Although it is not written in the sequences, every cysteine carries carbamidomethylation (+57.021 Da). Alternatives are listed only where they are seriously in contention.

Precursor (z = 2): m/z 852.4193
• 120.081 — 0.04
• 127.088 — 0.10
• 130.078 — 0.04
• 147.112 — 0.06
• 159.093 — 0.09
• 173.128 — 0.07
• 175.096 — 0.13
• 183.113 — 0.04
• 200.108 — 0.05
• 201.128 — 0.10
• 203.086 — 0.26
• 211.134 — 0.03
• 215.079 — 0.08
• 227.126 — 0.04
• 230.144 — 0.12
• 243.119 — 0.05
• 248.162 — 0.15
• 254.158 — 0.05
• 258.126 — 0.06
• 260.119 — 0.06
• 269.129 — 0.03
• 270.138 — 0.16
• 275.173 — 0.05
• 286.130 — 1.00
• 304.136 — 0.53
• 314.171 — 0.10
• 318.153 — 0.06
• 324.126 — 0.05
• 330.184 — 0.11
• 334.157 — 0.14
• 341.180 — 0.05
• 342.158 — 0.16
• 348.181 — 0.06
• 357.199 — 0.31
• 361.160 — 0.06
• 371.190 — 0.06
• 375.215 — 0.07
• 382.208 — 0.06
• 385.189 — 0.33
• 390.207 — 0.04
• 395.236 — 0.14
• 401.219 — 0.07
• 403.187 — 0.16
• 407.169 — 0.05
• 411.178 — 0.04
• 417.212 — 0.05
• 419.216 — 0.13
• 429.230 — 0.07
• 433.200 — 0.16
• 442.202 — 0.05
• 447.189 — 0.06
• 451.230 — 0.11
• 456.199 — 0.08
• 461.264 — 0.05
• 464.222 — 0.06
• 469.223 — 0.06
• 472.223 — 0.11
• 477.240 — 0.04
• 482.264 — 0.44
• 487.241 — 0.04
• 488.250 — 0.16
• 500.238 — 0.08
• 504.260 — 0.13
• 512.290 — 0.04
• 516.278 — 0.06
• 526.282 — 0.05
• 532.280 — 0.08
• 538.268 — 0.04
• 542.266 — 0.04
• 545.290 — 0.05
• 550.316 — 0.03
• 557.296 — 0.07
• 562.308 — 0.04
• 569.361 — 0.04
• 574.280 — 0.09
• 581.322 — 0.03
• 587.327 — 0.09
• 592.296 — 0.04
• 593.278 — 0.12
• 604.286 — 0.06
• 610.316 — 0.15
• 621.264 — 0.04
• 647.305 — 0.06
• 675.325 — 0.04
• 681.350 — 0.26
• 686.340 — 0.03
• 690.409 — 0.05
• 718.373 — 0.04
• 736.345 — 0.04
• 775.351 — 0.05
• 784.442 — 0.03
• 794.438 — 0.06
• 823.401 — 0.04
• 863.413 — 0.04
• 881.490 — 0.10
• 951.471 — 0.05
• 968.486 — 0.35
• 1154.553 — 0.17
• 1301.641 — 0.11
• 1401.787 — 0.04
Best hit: AMTVFWSSLAQSFTK
How sure: 0.99
Mass error: -8.7 ppm | Share of listed intensity explained: 31% | Bond coverage: 12 of 14 | Protein: 5-methyltetrahydropteroyltriglutamate--homocysteine S-methyltransferase (VNO77_16817, A0AAN9LII6) | Observed mass: 1702.824 Da | Residues the ladder does not order: A1-M2, F5-W6
Peak labels:
304.136 b3
482.264 y4
968.486 y9
385.189 b4-H2O
203.086 b2
681.350 y6
610.316 y5
248.162 y2
395.236 y3
1301.641 y11
881.490 y8
159.093 W immonium
794.438 y7
147.112 y1
951.471 y9-NH3
120.081 F immonium
736.345 b6

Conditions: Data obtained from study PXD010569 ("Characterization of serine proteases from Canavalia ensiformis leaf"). Species of origin: Canavalia ensiformis. Sample conditions: run type: fraction series; material: leaf; extract: water extract, benzamidine-sepharose affinity eluate (serine protease enriched); fraction: gel band 2. Digestion protease: trypsin. Tandem mass spectra were obtained on Q-Tof micro.